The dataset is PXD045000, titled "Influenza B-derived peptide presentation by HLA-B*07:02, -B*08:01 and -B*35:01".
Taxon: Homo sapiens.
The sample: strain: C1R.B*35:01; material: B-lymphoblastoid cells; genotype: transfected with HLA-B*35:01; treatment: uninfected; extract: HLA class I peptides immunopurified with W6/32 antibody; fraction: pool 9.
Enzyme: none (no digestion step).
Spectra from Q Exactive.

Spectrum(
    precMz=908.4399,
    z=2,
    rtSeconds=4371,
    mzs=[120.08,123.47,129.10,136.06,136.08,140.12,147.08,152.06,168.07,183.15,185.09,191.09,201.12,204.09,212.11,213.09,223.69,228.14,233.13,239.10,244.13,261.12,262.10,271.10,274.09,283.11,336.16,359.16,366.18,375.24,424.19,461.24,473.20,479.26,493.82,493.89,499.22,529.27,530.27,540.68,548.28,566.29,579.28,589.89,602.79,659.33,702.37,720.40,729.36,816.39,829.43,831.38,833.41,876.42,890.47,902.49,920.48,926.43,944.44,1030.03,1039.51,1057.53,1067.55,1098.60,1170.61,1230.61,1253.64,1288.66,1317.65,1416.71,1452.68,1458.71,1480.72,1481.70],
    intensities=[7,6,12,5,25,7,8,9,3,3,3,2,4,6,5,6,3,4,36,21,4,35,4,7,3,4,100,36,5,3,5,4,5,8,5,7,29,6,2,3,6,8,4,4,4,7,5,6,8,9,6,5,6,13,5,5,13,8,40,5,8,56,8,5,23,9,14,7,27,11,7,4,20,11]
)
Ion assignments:
239.10: y2
336.16: y3
499.22: y4
479.26: b4
566.29: b5
729.36: b6
816.39: b7
944.44: b8
1057.53: b9
529.27: b9(2+)
1170.61: b10
1317.65: b11
659.33: b11(2+)
1480.72: b12
461.24: b4-H2O
548.28: b5-H2O
926.43: b8-H2O
1039.51: b9-H2O
201.12: a2
233.13: int YP-CO
261.12: int YP
366.18: int DLH
424.19: int YPY
136.08: immonium Y
Leading candidate: IDLHSYSQLLM[+15.9949]YPYG
Match confidence: firm
Elemental formula: C84H122N18O25S; Calculated monoisotopic mass: 1814.8549 Da; Precursor mass error: +5.7 ppm; Matched intensity: 60%; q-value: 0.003; From protein: Carboxypeptidase A4 (CPA4, Q9UI42); Residues: 305-319; Organism: Homo sapiens; Residues the ladder does not order: I1-H4, Y14-G15